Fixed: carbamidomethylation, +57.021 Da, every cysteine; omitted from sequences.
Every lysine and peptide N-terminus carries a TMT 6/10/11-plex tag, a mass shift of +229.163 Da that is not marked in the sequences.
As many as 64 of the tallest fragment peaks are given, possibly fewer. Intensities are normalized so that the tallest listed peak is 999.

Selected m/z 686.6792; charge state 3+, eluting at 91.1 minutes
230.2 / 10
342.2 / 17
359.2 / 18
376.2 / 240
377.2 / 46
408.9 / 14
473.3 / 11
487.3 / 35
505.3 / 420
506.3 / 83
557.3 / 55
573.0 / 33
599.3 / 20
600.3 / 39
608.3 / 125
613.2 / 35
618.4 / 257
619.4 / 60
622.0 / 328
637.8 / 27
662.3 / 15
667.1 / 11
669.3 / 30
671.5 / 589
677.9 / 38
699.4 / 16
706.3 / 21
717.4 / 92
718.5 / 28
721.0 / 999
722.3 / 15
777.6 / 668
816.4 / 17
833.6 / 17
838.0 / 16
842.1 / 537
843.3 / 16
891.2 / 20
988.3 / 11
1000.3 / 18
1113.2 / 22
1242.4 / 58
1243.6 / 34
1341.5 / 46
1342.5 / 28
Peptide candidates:
  EET(+79.97)DTDLEVVLEK	more likely than not
  EETDT(+79.97)DLEVVLEK	less likely
These differ only in where the modification sits.
From protein: Lysine-rich nucleolar protein 1 (KNOP1, Q1ED39)
Residues: 306-318
Organism: Homo sapiens
Observed mass: 2057.016 Da
Identified fragments, taking the likeliest candidate:
y1: 376.2
y2: 505.3
y3: 618.4
y4: 717.4
y9^2: 637.8
b3: 669.3
b6: 1000.3
b7^2: 557.3
b8: 1242.4
b8^2: 622.0
b9: 1341.5
b9^2: 671.5
b10^2: 721.0
b11^2: 777.6
b12^2: 842.1
y2-H2O: 487.3
y3-H2O: 600.3
b8-H3PO4^2: 573.0
y1 isotope: 377.2
y2 isotope: 506.3
y3 isotope: 619.4
y4 isotope: 718.5
b9 isotope: 1342.5

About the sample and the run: Sample source (organism): Homo sapiens. Experimental condition: strain: HEK293T; material: cells; extract: phosphopeptide enrichment (Fe-NTA); fraction: 2. Digest: trypsin. Measured on Orbitrap Fusion Lumos (CID). Low-resolution MS/MS; allow 0.5 m/z on fragment masses.